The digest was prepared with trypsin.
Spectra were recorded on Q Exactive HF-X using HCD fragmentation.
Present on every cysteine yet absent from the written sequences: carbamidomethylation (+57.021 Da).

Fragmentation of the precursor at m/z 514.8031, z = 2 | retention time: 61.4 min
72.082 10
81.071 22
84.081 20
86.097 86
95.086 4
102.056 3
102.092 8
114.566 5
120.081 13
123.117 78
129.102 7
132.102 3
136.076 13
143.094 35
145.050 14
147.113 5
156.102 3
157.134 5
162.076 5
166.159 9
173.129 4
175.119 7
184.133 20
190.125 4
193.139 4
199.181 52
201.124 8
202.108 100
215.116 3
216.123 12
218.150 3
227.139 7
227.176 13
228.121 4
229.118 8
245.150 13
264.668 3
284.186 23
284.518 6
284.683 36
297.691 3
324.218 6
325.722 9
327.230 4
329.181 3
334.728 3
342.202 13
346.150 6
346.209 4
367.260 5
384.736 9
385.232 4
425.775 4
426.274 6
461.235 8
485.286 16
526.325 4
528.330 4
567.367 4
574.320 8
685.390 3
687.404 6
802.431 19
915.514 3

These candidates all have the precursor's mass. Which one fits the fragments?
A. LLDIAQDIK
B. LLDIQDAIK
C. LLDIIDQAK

C, i.e. LLDIIDQAK. Matched b and y fragment ions: 8 for A, 7 for B and 10 for C.

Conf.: 99%
Peaks accounted for: immonium L/I = 86.097 | a2 = 199.181 | immonium K-NH3 = 84.081 | y7 = 802.431 | b2 = 227.176 | b3 = 342.202 | y2-NH3 = 201.124 | y5 = 574.320 | y4 = 461.235 | y1-H2O = 129.102 | y6 = 687.404 | y1 = 147.113 | y3 = 346.209 | y8 = 915.514 | y3-NH3 = 329.181 | y2 = 218.150